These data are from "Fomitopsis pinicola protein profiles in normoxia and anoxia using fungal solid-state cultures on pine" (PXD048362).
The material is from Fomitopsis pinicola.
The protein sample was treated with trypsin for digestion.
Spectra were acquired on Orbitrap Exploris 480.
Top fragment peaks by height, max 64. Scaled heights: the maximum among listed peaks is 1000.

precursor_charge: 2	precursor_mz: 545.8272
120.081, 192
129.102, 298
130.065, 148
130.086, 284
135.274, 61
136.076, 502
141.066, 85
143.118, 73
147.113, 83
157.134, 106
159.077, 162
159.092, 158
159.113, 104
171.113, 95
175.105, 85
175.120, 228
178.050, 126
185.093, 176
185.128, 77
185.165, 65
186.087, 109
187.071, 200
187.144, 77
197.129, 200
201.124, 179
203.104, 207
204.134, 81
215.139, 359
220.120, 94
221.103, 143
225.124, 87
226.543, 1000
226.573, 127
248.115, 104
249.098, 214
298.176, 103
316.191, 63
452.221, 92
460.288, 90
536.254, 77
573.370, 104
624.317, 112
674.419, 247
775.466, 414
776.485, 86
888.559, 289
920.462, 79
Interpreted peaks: y1 = 175.120; y4 = 460.288; y5 = 573.370; y6 = 674.419; y7 = 775.466; y8 = 888.559; b2 = 203.104; b3 = 316.191; b2-18 = 185.093; b3-18 = 298.176; a2 = 175.105
Leading candidate: TTLTTLALTR (confident)
Molecular formula: C47H87N13O16
Theoretical neutral mass: 1089.6394 Da
Error: +0.4 ppm
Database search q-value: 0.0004
Protein: Structural maintenance of chromosomes protein (FOMPIDRAFT_1037945, S8DX93)